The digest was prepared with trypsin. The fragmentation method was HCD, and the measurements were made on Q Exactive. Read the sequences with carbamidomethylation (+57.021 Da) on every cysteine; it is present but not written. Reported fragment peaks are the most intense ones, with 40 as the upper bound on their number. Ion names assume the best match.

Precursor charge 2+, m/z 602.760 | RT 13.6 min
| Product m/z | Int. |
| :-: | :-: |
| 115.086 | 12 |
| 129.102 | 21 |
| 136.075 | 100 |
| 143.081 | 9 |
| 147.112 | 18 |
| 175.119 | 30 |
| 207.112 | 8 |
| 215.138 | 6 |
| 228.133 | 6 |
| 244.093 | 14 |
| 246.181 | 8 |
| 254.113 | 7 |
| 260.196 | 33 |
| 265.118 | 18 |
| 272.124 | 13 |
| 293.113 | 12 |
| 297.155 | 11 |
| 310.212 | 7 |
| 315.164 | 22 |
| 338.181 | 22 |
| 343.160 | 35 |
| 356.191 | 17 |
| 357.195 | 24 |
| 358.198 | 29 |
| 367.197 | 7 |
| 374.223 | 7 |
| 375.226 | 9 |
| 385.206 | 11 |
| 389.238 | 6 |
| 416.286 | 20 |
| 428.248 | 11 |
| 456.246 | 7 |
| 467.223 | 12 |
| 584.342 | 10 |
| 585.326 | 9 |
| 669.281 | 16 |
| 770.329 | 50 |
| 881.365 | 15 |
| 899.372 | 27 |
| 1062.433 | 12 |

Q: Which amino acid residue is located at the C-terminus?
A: Arginine, written R.

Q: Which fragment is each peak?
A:
175.12,y1 +R
338.18,y2 +Y
467.22,y3 +E
669.28,y5 +SD
770.33,y6 +T
899.37,y7 +E
1062.43,y8 +Y
143.08,b2 +AA
881.37,y7-18
115.09,a2
265.12,YE-28 internal
293.11,YE internal
136.08,Y immonium

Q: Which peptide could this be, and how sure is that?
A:
#1 AAYETSDEYR (prob. 0.99)

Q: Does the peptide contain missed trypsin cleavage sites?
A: No, none.

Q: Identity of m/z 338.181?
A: The ion y2 accounts for m/z 338.181: the last 2 residues (YR), charge 1+.

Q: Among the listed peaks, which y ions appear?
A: y1, y2, y3, y5, y6, y7 and y8.

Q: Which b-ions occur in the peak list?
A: b2.